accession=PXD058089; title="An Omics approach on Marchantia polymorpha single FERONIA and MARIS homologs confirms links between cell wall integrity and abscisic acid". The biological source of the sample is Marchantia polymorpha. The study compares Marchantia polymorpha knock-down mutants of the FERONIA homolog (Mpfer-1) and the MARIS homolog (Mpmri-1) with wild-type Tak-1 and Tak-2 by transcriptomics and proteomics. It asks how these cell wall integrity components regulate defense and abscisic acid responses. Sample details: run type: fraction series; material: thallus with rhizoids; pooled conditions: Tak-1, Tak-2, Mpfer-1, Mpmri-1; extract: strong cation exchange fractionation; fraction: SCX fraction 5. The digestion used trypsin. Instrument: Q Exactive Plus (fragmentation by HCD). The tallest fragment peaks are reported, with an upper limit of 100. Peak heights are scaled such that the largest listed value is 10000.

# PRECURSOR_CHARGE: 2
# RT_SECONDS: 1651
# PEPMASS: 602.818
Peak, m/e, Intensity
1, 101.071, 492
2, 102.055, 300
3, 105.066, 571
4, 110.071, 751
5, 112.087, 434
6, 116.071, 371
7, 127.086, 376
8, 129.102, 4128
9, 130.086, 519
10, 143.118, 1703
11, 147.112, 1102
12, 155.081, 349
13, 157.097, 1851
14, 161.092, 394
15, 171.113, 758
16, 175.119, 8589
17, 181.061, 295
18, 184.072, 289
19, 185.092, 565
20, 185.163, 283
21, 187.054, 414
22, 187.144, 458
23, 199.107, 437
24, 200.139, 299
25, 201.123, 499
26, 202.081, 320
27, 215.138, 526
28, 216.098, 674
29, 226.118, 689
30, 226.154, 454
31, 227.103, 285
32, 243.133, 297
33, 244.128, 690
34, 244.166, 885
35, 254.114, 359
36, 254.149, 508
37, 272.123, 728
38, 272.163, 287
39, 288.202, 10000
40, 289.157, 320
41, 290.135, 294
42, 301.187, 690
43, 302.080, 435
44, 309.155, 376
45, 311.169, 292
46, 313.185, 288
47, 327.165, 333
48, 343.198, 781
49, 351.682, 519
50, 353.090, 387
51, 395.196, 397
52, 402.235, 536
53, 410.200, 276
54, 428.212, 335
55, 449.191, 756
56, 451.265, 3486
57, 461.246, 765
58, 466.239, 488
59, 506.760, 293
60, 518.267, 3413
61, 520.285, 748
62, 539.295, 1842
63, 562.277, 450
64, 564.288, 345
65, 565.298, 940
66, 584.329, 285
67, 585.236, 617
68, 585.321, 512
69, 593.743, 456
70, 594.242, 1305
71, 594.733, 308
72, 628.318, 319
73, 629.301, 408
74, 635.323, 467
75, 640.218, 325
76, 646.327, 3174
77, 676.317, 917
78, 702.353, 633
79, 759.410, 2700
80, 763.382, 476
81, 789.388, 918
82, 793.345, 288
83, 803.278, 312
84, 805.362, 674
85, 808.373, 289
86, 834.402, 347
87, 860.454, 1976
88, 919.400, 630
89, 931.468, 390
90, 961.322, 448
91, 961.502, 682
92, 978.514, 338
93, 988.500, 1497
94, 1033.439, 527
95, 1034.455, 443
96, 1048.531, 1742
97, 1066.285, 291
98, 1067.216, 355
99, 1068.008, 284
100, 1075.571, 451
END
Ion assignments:
- y1, 175.119
- y4, 461.246
- y5, 518.267
- y6, 646.327
- y7, 759.410
- y8, 860.454
- y9, 961.502
- y10, 1048.531
- b2, 157.097
- b3, 244.128
- y6-H2O, 628.318
- y6-NH3, 629.301
- y11-H2O++, 565.298
- b3-H2O, 226.118
- b4-H2O, 327.165
- b5-H2O, 428.212
- a2, 129.102
- int GGT, 216.098
- int STT-H2O, 272.123
- int STT, 290.135
- int TLQ, 343.198
- Q immonium, 101.071
- R-NH3 immonium, 112.087
Peptide: GVSTTLQGGTQR
Confidence in the match: firm
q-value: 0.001
Protein: Myb-like domain-containing protein (AXG93_3661s1220, A0A176VKL7)
Species: Marchantia polymorpha